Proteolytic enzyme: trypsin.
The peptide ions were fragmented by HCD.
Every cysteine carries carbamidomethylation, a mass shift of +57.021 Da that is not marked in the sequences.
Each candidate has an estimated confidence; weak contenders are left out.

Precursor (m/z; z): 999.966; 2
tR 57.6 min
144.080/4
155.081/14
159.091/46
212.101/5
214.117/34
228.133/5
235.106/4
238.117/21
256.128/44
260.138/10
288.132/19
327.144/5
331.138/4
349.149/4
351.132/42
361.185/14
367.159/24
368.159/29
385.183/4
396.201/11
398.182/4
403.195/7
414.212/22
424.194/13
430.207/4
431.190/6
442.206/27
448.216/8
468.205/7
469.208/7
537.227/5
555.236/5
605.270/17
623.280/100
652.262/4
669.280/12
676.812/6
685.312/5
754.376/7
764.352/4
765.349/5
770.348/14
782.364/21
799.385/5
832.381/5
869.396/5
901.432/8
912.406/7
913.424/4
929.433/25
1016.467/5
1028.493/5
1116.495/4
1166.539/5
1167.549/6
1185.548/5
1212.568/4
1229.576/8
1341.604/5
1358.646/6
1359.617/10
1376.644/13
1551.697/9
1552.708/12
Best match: VNFSPPGDTSNLFPGTWY
Confidence: confident, 99%
Next best: nothing close
Modifications: none | Calculated mass: 1997.9159 Da | Share of listed intensity explained: 67% | Bonds covered: 9 of 17 | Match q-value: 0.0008 | Neutral mass: 1997.917 Da | Cleavage: one end was not made by the enzyme | Residues the ladder does not order: V1-N2, P5-D8, T9-N11, P14-G15, W17-Y18
Assignments:
y2: 368.159
y3: 469.208
y5: 623.280
y6: 770.348
y10: 1185.548
y14: 1551.697
b2: 214.117
b3: 361.185
b4: 448.216
b11: 1116.495
b12: 1229.576
b13: 1376.644
y5-H2O: 605.270
y10-H2O: 1167.549
b4-H2O: 430.207
b4-NH3: 431.190
b13-NH3: 1359.617
int(PG): 155.081
int(NL): 228.133
int(FS): 235.106
int(PGT-H2O): 238.117
int(PGT): 256.128
int(TW-CO): 260.138
int(TW): 288.132
int(NFS-H2O): 331.138
int(NFS): 349.149
int(PPGD): 367.159
int(FPGT): 403.195
int(PGTW): 442.206
int(PPGDT): 468.205
int(PPGDTS): 555.236
immonium W: 159.091
y14 13C: 1552.708